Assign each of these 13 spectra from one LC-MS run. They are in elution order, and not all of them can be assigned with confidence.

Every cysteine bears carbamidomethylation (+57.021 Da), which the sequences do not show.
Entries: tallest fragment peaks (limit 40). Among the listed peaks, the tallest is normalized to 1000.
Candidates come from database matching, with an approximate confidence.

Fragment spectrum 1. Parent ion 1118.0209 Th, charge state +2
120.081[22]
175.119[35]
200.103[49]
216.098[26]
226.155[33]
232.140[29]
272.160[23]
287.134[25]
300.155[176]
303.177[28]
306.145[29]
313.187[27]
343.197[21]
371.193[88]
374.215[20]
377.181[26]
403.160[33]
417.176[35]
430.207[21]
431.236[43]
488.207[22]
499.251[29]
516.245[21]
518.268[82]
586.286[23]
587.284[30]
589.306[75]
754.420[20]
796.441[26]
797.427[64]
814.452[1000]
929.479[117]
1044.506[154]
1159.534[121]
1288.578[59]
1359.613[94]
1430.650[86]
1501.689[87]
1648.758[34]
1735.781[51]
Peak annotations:
| m/z | ion |
|---|---|
| 175.119 | y(1)+ +R |
| 232.140 | y(2)+ +G |
| 303.177 | y(3)+ +A |
| 374.215 | y(4)+ +A |
| 431.236 | y(5)+ +G |
| 518.268 | y(6)+ +S |
| 589.306 | y(7)+ +A |
| 814.452 | y(9)+ +PK |
| 929.479 | y(10)+ +D |
| 1044.506 | y(11)+ +D |
| 1159.534 | y(12)+ +D |
| 1288.578 | y(13)+ +E |
| 1359.613 | y(14)+ +A |
| 1430.650 | y(15)+ +A |
| 1501.689 | y(16)+ +A |
| 1648.758 | y(17)+ +F |
| 1735.781 | y(18)+ +S |
| 300.155 | b(3)+ +ADI |
| 371.193 | b(4)+ +A |
| 499.251 | b(5)+ +Q |
| 586.286 | b(6)+ +S |
| 796.441 | y(9)-H2O+ |
| 797.427 | y(9)-NH3+ |
| 272.160 | a(3)+ |
| 343.197 | a(4)+ |
| 200.103 | internal AQ |
| 216.098 | internal QS |
| 226.155 | internal PK |
| 287.134 | internal AQS |
| 306.145 | internal SFA |
| 313.187 | internal IAQ |
| 377.181 | internal SFAA |
| 120.081 | imm. F |
| 587.284 | b(6)+ isotope |
Hits:
1. ADIAQSFAAAEDDDPKASGAAGR picked at isotope +1 (prob. 0.99)
Backbone bonds with an ion: 19 of 22; Measured neutral mass: 2234.027 Da (M+1 peak); Order taken from the database: A1-I3, P15-K16

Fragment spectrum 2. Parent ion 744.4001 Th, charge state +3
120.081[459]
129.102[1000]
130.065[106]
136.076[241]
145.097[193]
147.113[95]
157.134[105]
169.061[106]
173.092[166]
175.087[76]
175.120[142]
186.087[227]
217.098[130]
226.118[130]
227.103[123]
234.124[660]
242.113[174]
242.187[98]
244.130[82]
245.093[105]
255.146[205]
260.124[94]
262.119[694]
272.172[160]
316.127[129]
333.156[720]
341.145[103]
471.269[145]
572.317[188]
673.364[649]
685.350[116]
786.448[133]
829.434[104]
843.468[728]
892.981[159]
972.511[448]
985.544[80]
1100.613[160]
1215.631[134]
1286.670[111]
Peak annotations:
| m/z | ion |
|---|---|
| 175.120 | y(1)+ +R |
| 272.172 | y(2)+ +P |
| 471.269 | y(4)+ +AQ |
| 572.317 | y(5)+ +T |
| 673.364 | y(6)+ +T |
| 786.448 | y(7)+ +I |
| 843.468 | y(8)+ +G |
| 972.511 | y(9)+ +E |
| 1100.613 | y(10)+ +K |
| 1215.631 | y(11)+ +D |
| 1286.670 | y(12)+ +A |
| 892.981 | y(16)++ |
| 262.119 | b(2)+ +NF |
| 333.156 | b(3)+ +A |
| 255.146 | y(2)-NH3+ |
| 245.093 | b(2)-NH3+ |
| 316.127 | b(3)-NH3+ |
| 234.124 | a(2)+ |
| 145.097 | internal TA-CO |
| 173.092 | internal TA |
| 226.118 | internal QP |
| 242.187 | internal IK |
| 244.130 | internal DK |
| 120.081 | imm. F |
Hits:
1. NFAIKLEQADKEGITTAQPR picked at isotope +1 (prob. 0.99)
Backbone bonds with an ion: 14 of 19; Measured neutral mass: 2230.178 Da (M+1 peak); Order taken from the database: N1-F2, K5-Q8, A17-Q18

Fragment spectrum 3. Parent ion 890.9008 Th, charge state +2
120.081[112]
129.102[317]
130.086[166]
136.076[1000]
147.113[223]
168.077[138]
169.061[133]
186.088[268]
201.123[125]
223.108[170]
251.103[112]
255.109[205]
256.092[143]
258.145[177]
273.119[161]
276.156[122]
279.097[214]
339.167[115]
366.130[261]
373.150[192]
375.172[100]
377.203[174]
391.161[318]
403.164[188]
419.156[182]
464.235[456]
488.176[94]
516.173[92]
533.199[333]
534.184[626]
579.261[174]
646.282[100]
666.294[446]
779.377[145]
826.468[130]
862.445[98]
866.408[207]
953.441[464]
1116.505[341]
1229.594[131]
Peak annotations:
| m/z | ion |
|---|---|
| 147.113 | y(1)+ +K |
| 276.156 | y(2)+ +E |
| 377.203 | y(3)+ +T |
| 464.235 | y(4)+ +S |
| 579.261 | y(5)+ +D |
| 666.294 | y(6)+ +S |
| 779.377 | y(7)+ +I |
| 866.408 | y(8)+ +S |
| 953.441 | y(9)+ +S |
| 1116.505 | y(10)+ +Y |
| 1229.594 | y(11)+ +L |
| 186.088 | b(2)+ +QG |
| 273.119 | b(3)+ +S |
| 129.102 | y(1)-H2O+ |
| 130.086 | y(1)-NH3+ |
| 258.145 | y(2)-H2O+ |
| 168.077 | b(2)-H2O+ |
| 169.061 | b(2)-NH3+ |
| 255.109 | b(3)-H2O+ |
| 256.092 | b(3)-NH3+ |
| 419.156 | b(4)-NH3+ |
| 533.199 | b(5)-H2O+ |
| 534.184 | b(5)-NH3+ |
| 646.282 | b(6)-H2O+ |
| 201.123 | internal SI |
| 223.108 | internal SY-CO |
| 251.103 | internal SY |
| 279.097 | internal YD |
| 366.130 | internal SYD |
| 136.076 | imm. Y |
Hits:
1. QGSYDLYSSISDSTEK picked at isotope +1 (prob. 0.99)
Backbone bonds with an ion: 13 of 15; Measured neutral mass: 1779.787 Da (M+1 peak); Order taken from the database: Q1-G2, Y4-D5

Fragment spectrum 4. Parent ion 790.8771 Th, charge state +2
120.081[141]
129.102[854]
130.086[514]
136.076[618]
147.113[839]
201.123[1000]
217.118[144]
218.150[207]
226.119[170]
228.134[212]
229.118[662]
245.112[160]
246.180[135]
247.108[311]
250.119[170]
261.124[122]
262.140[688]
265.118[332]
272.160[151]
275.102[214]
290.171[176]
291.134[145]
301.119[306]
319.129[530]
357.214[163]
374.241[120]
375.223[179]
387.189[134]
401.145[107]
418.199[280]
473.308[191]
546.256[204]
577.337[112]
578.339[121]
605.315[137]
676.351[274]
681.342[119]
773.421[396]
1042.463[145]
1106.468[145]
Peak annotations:
| m/z | ion |
|---|---|
| 147.113 | y(1)+ +K |
| 262.140 | y(2)+ +D |
| 375.223 | y(3)+ +I |
| 229.118 | b(2)+ +DL |
| 129.102 | y(1)-H2O+ |
| 130.086 | y(1)-NH3+ |
| 245.112 | y(2)-NH3+ |
| 357.214 | y(3)-H2O+ |
| 201.123 | a(2)+ |
| 136.076 | imm. Y |
Hits:
1. DLLSNHYM(+15.99)DVIDK picked at isotope +2 (prob. 0.35)
Measured neutral mass: 1579.740 Da (M+2 peak)

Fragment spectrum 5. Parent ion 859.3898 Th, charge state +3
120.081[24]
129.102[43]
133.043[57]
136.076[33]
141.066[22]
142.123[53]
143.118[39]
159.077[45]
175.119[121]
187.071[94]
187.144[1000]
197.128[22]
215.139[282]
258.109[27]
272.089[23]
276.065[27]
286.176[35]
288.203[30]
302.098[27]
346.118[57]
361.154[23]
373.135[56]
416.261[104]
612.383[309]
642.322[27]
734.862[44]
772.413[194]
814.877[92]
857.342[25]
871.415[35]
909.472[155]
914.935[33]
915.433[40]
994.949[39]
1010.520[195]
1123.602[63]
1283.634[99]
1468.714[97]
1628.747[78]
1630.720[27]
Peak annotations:
| m/z | ion |
|---|---|
| 175.119 | y(1)+ +R |
| 288.203 | y(2)+ +L |
| 416.261 | y(4)+ +GA |
| 612.383 | y(6)+ +PV |
| 772.413 | y(7)+ +C |
| 909.472 | y(8)+ +H |
| 1010.520 | y(9)+ +T |
| 1123.602 | y(10)+ +I |
| 1283.634 | y(11)+ +C |
| 642.322 | y(11)++ |
| 1468.714 | y(13)+ +GQ |
| 734.862 | y(13)++ |
| 1628.747 | y(14)+ +C |
| 814.877 | y(14)++ |
| 871.415 | y(15)++ +L |
| 914.935 | y(16)++ +S |
| 994.949 | y(17)++ +C |
| 215.139 | b(2)+ +TI |
| 286.176 | b(3)+ +A |
| 197.128 | b(2)-H2O+ |
| 187.144 | a(2)+ |
| 159.077 | internal AD-CO |
| 187.071 | internal AD |
| 258.109 | internal ADA |
| 276.065 | internal DC |
| 302.098 | internal DAD |
| 346.118 | internal CGQ |
| 361.154 | internal CSL |
| 373.135 | internal ADAD |
| 133.043 | imm. C(cam) |
| 915.433 | y(16)++ isotope |
Hits:
1. TIADADCSLCGQCITHCPVGALR picked at isotope +1 (prob. 0.99)
Backbone bonds with an ion: 16 of 22; Measured neutral mass: 2575.148 Da (M+1 peak); Order taken from the database: T1-I2, D4-D6, G11-Q12, P18-V19, G20-A21

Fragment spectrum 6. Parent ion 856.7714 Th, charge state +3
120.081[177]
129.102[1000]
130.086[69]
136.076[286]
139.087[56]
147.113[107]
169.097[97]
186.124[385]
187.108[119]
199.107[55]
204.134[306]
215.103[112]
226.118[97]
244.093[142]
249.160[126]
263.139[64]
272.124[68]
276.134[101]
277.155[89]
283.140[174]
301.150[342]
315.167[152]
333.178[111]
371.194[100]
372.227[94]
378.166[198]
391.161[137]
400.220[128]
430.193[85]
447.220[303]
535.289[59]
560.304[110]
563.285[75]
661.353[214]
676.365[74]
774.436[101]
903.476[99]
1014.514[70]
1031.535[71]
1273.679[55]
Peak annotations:
| m/z | ion |
|---|---|
| 147.113 | y(1)+ +K |
| 204.134 | y(2)+ +G |
| 333.178 | y(3)+ +E |
| 447.220 | y(4)+ +N |
| 560.304 | y(5)+ +I |
| 661.353 | y(6)+ +T |
| 774.436 | y(7)+ +I |
| 903.476 | y(8)+ +E |
| 1031.535 | y(9)+ +Q |
| 1273.679 | y(11)+ +NK |
| 186.124 | b(2)+ +GK |
| 301.150 | b(3)+ +D |
| 400.220 | b(4)+ +V |
| 563.285 | b(5)+ +Y |
| 676.365 | b(6)+ +I |
| 129.102 | y(1)-H2O+ |
| 130.086 | y(1)-NH3+ |
| 187.108 | y(2)-NH3+ |
| 315.167 | y(3)-H2O+ |
| 430.193 | y(4)-NH3+ |
| 1014.514 | y(9)-NH3+ |
| 169.097 | b(2)-NH3+ |
| 283.140 | b(3)-H2O+ |
| 372.227 | a(4)+ |
| 535.289 | a(5)+ |
| 215.103 | internal DV |
| 244.093 | internal QD |
| 249.160 | internal YI-CO |
| 263.139 | internal VY |
| 276.134 | internal FQ |
| 277.155 | internal YI |
| 371.194 | internal QEI |
| 378.166 | internal DVY |
| 391.161 | internal FQD |
| 120.081 | imm. F |
| 136.076 | imm. Y |
Hits:
1. GKDVYIFQDVENKQEITINEGK picked at isotope +1 (prob. 0.98)
Backbone bonds with an ion: 15 of 21; Measured neutral mass: 2567.292 Da (M+1 peak); Order taken from the database: G1-K2, F7-E11, N12-K13

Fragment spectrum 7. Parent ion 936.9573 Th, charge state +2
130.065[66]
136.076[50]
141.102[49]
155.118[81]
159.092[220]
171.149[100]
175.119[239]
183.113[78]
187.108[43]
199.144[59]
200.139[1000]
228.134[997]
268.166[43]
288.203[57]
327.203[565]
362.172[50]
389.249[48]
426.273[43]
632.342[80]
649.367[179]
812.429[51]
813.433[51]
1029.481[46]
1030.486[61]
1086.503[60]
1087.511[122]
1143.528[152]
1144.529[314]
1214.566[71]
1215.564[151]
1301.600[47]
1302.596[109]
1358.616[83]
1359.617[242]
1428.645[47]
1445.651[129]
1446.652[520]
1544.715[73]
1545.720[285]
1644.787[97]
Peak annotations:
| m/z | ion |
|---|---|
| 175.119 | y(1)+ +R |
| 288.203 | y(2)+ +L |
| 389.249 | y(3)+ +T |
| 649.367 | y(5)+ +PY |
| 812.429 | y(6)+ +Y |
| 1029.481 | y(8)+ +GC |
| 1086.503 | y(9)+ +G |
| 1143.528 | y(10)+ +G |
| 1214.566 | y(11)+ +A |
| 1301.600 | y(12)+ +S |
| 1358.616 | y(13)+ +G |
| 1445.651 | y(14)+ +S |
| 1544.715 | y(15)+ +V |
| 228.134 | b(2)+ +NI |
| 327.203 | b(3)+ +V |
| 426.273 | b(4)+ +V |
| 632.342 | y(5)-NH3+ |
| 200.139 | a(2)+ |
| 171.149 | internal VV-CO |
| 187.108 | internal VS |
| 199.144 | internal VV |
| 362.172 | internal PYT |
| 136.076 | imm. Y |
| 813.433 | y(6)+ isotope |
| 1030.486 | y(8)+ isotope |
| 1087.511 | y(9)+ isotope |
| 1144.529 | y(10)+ isotope |
| 1215.564 | y(11)+ isotope |
| 1302.596 | y(12)+ isotope |
| 1359.617 | y(13)+ isotope |
| 1446.652 | y(14)+ isotope |
| 1545.720 | y(15)+ isotope |
Hits:
1. NIVVSGSAGGGCYPYTLR picked at isotope +2 (prob. 0.90)
Backbone bonds with an ion: 14 of 17; Measured neutral mass: 1871.900 Da (M+2 peak); Order taken from the database: N1-I2, G11-C12, P14-Y15

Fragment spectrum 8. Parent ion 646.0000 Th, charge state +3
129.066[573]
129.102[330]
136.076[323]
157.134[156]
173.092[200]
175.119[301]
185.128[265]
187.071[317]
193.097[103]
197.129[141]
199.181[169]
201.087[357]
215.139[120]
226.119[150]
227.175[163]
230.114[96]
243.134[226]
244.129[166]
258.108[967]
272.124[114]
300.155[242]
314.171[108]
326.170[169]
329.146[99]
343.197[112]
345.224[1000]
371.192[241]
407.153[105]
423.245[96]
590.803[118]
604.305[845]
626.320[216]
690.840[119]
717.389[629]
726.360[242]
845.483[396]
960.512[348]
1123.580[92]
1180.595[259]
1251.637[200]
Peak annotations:
| m/z | ion |
|---|---|
| 175.119 | y(1)+ +R |
| 345.224 | y(3)+ +GI |
| 604.305 | y(6)+ +GSD |
| 717.389 | y(7)+ +L |
| 845.483 | y(8)+ +K |
| 423.245 | y(8)++ |
| 960.512 | y(9)+ +D |
| 1123.580 | y(10)+ +Y |
| 1180.595 | y(11)+ +G |
| 590.803 | y(11)++ |
| 1251.637 | y(12)+ +A |
| 626.320 | y(12)++ |
| 690.840 | y(13)++ +E |
| 726.360 | y(14)++ +A |
| 129.066 | b(2)+ +AG |
| 258.108 | b(3)+ +E |
| 371.192 | b(4)+ +L |
| 230.114 | a(3)+ |
| 343.197 | a(4)+ |
| 157.134 | internal LA-CO |
| 173.092 | internal AE-CO |
| 185.128 | internal LA |
| 187.071 | internal GE |
| 199.181 | internal LL-CO |
| 201.087 | internal AE |
| 215.139 | internal EL-CO |
| 227.175 | internal LL |
| 243.134 | internal EL |
| 244.129 | internal DK |
| 272.124 | internal AEA |
| 300.155 | internal GEL |
| 314.171 | internal LAE |
| 329.146 | internal AEAG |
| 407.153 | internal AGYD |
| 136.076 | imm. Y |
Hits:
1. AGELLAEAGYDKLGSDGIR picked at isotope +1 (prob. 0.99)
Backbone bonds with an ion: 14 of 18; Measured neutral mass: 1934.978 Da (M+1 peak); Order taken from the database: A1-G2, G14-D16, G17-I18

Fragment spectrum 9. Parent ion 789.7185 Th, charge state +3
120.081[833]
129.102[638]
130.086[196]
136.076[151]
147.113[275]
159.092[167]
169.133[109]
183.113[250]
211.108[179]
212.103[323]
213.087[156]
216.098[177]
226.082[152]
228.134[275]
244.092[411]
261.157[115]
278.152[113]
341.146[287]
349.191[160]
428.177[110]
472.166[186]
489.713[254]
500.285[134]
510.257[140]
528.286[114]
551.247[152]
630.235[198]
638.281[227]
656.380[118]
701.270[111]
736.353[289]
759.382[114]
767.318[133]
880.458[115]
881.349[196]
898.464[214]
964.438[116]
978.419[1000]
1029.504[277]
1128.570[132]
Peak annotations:
| m/z | ion |
|---|---|
| 147.113 | y(1)+ +K |
| 278.152 | y(2)+ +M |
| 349.191 | y(3)+ +A |
| 551.247 | y(5)+ +SD |
| 638.281 | y(6)+ +S |
| 767.318 | y(7)+ +E |
| 978.419 | y(9)+ +PN |
| 489.713 | y(9)++ |
| 244.092 | b(2)+ +NE |
| 898.464 | b(8)+ |
| 1029.504 | b(9)+ +M |
| 1128.570 | b(10)+ +V |
| 129.102 | y(1)-H2O+ |
| 130.086 | y(1)-NH3+ |
| 226.082 | b(2)-H2O+ |
| 880.458 | b(8)-H2O+ |
| 216.098 | a(2)+ |
| 212.103 | internal PN |
| 341.146 | internal PNE |
| 428.177 | internal PNES |
| 528.286 | internal PVTMV |
| 630.235 | internal PNESSD |
| 120.081 | imm. F |
Hits:
1. NETQKPVTMVFLPNESSDAMK picked at isotope +1 (prob. 0.99)
Backbone bonds with an ion: 11 of 20; Measured neutral mass: 2366.134 Da (M+1 peak); Order taken from the database: N1-E2, T3-T8, F11-L12, P13-N14, S17-D18

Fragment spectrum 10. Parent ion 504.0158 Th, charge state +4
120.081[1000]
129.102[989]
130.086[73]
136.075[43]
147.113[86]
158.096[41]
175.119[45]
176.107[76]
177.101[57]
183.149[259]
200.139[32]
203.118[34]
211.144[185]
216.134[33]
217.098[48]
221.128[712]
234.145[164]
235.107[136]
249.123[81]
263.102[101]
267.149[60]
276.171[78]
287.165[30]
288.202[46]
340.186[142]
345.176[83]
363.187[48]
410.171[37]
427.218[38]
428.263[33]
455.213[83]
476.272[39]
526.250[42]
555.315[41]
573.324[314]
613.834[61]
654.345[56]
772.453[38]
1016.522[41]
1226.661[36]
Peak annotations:
| m/z | ion |
|---|---|
| 147.113 | y(1)+ +K |
| 234.145 | y(2)+ +S |
| 363.187 | y(3)+ +E |
| 476.272 | y(4)+ +L |
| 573.324 | y(5)+ +P |
| 287.165 | y(5)++ |
| 772.453 | y(7)+ +AK |
| 1016.522 | y(9)+ +ED |
| 1226.661 | y(11)+ +PL |
| 613.834 | y(11)++ |
| 249.123 | b(2)+ +TF |
| 129.102 | y(1)-H2O+ |
| 130.086 | y(1)-NH3+ |
| 216.134 | y(2)-H2O+ |
| 345.176 | y(3)-H2O+ |
| 555.315 | y(5)-H2O+ |
| 221.128 | a(2)+ |
| 183.149 | internal PL-CO |
| 200.139 | internal AK |
| 211.144 | internal PL |
| 235.107 | internal FD-CO |
| 263.102 | internal FD |
| 276.171 | internal FK |
| 340.186 | internal PLE |
| 410.171 | internal FFD |
| 427.218 | internal PLES |
| 455.213 | internal PLED |
| 526.250 | internal PLEDA |
| 654.345 | internal PLEDAK |
| 120.081 | imm. F |
Hits:
1. TFFDFKPLEDAKPLESK picked at isotope +1 (prob. 0.99)
Backbone bonds with an ion: 9 of 16; Measured neutral mass: 2012.034 Da (M+1 peak); Order taken from the database: T1-F2, F3-K6, P7-L8, E9-D10, A11-K12

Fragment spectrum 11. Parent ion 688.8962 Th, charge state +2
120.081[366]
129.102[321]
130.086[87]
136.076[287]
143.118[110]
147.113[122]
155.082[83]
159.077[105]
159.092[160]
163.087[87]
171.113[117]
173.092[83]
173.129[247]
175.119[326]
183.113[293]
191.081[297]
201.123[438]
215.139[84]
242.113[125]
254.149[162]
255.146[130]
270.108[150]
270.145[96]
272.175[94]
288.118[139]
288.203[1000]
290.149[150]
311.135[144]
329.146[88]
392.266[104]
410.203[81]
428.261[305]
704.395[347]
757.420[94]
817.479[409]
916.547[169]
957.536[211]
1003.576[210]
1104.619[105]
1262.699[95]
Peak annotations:
| m/z | ion |
|---|---|
| 175.119 | y(1)+ +R |
| 288.203 | y(2)+ +L |
| 704.395 | y(6)+ |
| 817.479 | y(7)+ +I |
| 916.547 | y(8)+ +V |
| 1003.576 | y(9)+ +S |
| 1104.619 | y(10)+ +T |
| 1262.699 | y(12)+ +SA |
| 201.123 | b(2)+ +IS |
| 183.113 | b(2)-H2O+ |
| 254.149 | b(3)-H2O+ |
| 173.129 | a(2)+ |
| 155.082 | internal AT-H2O |
| 159.077 | internal SA |
| 173.092 | internal AT |
| 215.139 | internal LT |
Hits:
1. ISATSVISLTDLR picked at isotope +1 (prob. 0.99)
Backbone bonds with an ion: 9 of 12; Measured neutral mass: 1375.778 Da (M+1 peak); Order taken from the database: S8-D11

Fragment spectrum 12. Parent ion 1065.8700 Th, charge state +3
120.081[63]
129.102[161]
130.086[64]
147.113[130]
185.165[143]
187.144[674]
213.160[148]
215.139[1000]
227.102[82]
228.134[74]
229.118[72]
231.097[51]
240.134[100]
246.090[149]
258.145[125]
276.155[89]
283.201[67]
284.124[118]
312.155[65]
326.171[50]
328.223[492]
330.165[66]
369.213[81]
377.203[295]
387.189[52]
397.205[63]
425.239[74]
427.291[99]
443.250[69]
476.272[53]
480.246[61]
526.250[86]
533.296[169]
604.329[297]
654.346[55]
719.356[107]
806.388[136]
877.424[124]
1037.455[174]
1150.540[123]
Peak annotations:
| m/z | ion |
|---|---|
| 147.113 | y(1)+ +K |
| 276.155 | y(2)+ +E |
| 246.090 | b(2)+ +MN |
| 877.424 | b(7)+ |
| 129.102 | y(1)-H2O+ |
| 130.086 | y(1)-NH3+ |
| 258.145 | y(2)-H2O+ |
| 387.189 | y(3)-H2O+ |
Hits:
1. MNLNLQYNQNQEEADKIAASLSALQEEK picked at isotope +3 (prob. 0.50)
Measured neutral mass: 3194.588 Da (M+3 peak)

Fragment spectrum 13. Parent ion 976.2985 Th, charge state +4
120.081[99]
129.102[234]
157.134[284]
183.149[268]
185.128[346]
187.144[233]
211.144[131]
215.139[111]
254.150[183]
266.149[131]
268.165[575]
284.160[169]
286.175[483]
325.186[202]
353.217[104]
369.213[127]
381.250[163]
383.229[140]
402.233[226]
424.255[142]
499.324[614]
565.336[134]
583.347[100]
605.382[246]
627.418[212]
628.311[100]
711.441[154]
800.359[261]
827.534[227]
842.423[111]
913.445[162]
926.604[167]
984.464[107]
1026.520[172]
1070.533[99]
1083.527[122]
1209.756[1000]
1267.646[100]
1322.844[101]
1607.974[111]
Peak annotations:
| m/z | ion |
|---|---|
| 499.324 | y(5)+ |
| 627.418 | y(6)+ +K |
| 827.534 | y(8)+ +SL |
| 926.604 | y(9)+ +V |
| 1209.756 | y(12)+ +PSV |
| 605.382 | y(12)++ |
| 1322.844 | y(13)+ +I |
| 1607.974 | y(16)+ +GDL |
| 185.128 | b(2)+ +AL |
| 286.175 | b(3)+ +T |
| 129.102 | y(1)-H2O+ |
| 268.165 | b(3)-H2O+ |
| 381.250 | b(4)-H2O+ |
| 157.134 | a(2)+ |
| 183.149 | internal PL-CO |
| 187.144 | internal LT-CO |
| 211.144 | internal PL |
| 215.139 | internal LT |
| 254.150 | internal PGV |
| 266.149 | internal PSV-H2O |
| 284.160 | internal PSV |
| 325.186 | internal PLN |
| 353.217 | internal PGVV |
| 369.213 | internal PIGT |
| 383.229 | internal PSVV |
| 424.255 | internal PLNV |
| 583.347 | internal PSVVSL |
| 628.311 | internal PIGTCV |
Hits:
1. ALTIGGGACEKPLNVIAPIGTCVGDLIPSVVSLKPGVVK picked at isotope +2 (prob. 0.55)
Measured neutral mass: 3901.165 Da (M+2 peak)

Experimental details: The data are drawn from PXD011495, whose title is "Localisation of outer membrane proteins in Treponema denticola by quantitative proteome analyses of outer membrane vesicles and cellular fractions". The sample originates from Treponema denticola ATCC 35405. Sample details: strain: ATCC 35405. The proteins underwent trypsin digestion. The instrument used was Q Exactive.